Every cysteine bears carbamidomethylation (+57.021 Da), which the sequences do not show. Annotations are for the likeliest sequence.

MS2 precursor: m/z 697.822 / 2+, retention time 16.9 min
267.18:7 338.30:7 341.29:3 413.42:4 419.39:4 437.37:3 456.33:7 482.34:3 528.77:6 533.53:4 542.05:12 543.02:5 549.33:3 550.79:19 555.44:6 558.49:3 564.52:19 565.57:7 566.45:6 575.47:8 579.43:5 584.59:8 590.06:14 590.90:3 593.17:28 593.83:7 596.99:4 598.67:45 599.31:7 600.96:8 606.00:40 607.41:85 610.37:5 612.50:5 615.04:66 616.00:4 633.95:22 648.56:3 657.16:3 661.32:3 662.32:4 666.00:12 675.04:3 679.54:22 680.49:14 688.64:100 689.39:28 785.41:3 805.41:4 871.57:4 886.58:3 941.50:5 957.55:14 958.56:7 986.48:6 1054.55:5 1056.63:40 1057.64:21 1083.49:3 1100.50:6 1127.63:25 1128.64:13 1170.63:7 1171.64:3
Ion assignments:
y6	785.41
y7	941.50
y8	1054.55
y10^2+	633.95
y11^2+	662.32
b4	341.29
b6	610.37
b8	871.57
b9	986.48
b10	1100.50
b10^2+	550.79
b11^2+	607.41
b6-17	593.17
b10-17	1083.49
parent-18^2+	688.64
Top candidate: AGPDLRNM[Oxidation]DNLY - secure
PTMs: oxidation on M8 | Chemical formula: C58H91N17O21S | Theoretical neutral mass: 1393.6296 Da | Share of listed intensity explained: 35% | Backbone bonds with an ion: 9 of 11 | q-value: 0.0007 | Taxon: Homo sapiens | Neutral mass: 1393.629 Da

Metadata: Origin (species): Homo sapiens. Sample details: strain: Expi293F; material: purified protein from PI-PLC-released cell supernatant; genotype: transient expression of HA-NTNG2; extract: HA affinity purification, in-gel chymotrypsin digest. The sample was digested using chymotrypsin. For these measurements the instrument was LTQ Orbitrap Velos. Fragment masses are of low resolution, good to about 0.5 m/z.